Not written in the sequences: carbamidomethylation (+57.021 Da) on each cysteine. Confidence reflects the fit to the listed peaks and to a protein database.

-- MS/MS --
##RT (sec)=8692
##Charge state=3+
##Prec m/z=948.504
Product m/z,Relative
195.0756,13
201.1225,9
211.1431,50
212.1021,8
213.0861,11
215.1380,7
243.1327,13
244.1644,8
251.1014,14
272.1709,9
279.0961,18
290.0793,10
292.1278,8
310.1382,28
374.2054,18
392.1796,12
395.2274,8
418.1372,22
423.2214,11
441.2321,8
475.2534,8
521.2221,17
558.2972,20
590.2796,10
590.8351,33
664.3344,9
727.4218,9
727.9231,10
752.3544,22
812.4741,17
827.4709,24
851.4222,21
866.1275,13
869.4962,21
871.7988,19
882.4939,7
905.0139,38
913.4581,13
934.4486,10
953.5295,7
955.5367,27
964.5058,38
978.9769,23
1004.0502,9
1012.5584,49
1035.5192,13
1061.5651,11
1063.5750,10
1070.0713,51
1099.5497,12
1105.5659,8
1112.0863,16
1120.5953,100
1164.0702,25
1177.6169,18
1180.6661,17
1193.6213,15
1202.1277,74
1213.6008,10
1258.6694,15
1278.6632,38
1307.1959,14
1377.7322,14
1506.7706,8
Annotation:
y_12++: 727.4218
y_14++ +GI: 812.4741
y_15++ +N: 869.4962
y_16++ +A: 905.0139
y_17++ +T: 955.5367
y_18++ +N: 1012.5584
y_19++ +D: 1070.0713
y_20++ +T: 1120.5953
y_21++ +Y: 1202.1277
y_22++ +L: 1258.6694
y_23++ +P: 1307.1959
y_23+++: 871.7988
b_4+: 441.2321
y_7-NH3+: 882.4939
y_8-NH3+: 953.5295
y_18-NH3++: 1004.0502
y_19-NH3++: 1061.5651
y_20-NH3++: 1112.0863
y_21-NH3++: 1193.6213
b_2-H2O+: 213.0861
b_3-H2O+: 310.1382
b_4-H2O+: 423.2214
PL internal: 211.1431
PLY internal: 374.2054
TPLY internal: 475.2534
PLYTD internal: 590.2796
y_12++ M+1: 727.9231
ID: ETPLYTDNTANGIALLWAPRPFNLR (0.99)
Matched intensity: 53% | Bonds covered: 11 of 24 | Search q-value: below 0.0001 | Protein: Pre-mRNA-processing-splicing factor 8 (PRPF8, A0A671XKY5) | Protein positions: 393-417

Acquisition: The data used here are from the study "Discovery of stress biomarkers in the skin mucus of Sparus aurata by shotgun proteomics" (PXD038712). The origin of the sample is Sparus aurata. Recorded for this sample: material: skin mucus; treatment: hypoxia. The protease here was trypsin. Run on Q Exactive.